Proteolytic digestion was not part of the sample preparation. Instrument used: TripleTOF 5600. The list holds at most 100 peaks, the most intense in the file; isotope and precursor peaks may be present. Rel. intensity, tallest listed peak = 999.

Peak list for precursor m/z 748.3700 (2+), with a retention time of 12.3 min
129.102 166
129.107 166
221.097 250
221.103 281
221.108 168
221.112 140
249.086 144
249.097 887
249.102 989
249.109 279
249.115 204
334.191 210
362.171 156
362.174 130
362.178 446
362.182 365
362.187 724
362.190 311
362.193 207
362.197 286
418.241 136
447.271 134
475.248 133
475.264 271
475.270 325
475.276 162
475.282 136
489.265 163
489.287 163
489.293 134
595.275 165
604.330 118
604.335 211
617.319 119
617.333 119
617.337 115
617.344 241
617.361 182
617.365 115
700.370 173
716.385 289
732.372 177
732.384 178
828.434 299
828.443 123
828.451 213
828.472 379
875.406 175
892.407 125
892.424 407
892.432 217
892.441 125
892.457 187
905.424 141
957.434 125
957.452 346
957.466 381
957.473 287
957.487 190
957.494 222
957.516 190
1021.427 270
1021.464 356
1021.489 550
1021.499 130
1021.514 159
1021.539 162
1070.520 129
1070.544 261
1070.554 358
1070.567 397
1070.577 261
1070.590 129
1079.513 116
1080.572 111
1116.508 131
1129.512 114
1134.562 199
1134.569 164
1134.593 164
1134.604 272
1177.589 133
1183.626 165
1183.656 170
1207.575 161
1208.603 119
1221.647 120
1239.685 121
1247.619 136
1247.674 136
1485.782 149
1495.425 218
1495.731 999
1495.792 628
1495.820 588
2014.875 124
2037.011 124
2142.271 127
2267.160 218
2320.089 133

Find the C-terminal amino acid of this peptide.
It is glycine (G).

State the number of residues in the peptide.
Residues: 14.

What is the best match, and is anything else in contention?
  [Gln->pyro-Glu]-QHLLEQM[Oxidation]GAASRVG - 99%

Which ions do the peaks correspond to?
a2 = 221.103, b2 = 249.097, a3 = 334.191, b3 = 362.182, y4 = 418.241, a4 = 447.271, b4 = 475.264, y5 = 489.287, y7 = 617.337, y8-CH4SO = 700.370, b6 = 732.372, y9-CH4SO = 828.434, y9-NH3 = 875.406, y9 = 892.432, y10-CH4SO = 957.473, y10 = 1021.464, y11-CH4SO = 1070.554, y11 = 1134.562, y12 = 1247.619, prec = 1495.731

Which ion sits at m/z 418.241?
m/z 418.241 represents y4, namely the last 4 residues (SRVG), charge 1+.

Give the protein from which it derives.
Metal cation symporter ZIP8 (SLC39A8, Q9C0K1), residues 49 to 62.

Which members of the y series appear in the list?
y4, y5, y7, y9, y10, y11 and y12.

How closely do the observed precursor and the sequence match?
Expected m/z 748.3697; deviation +0.4 ppm.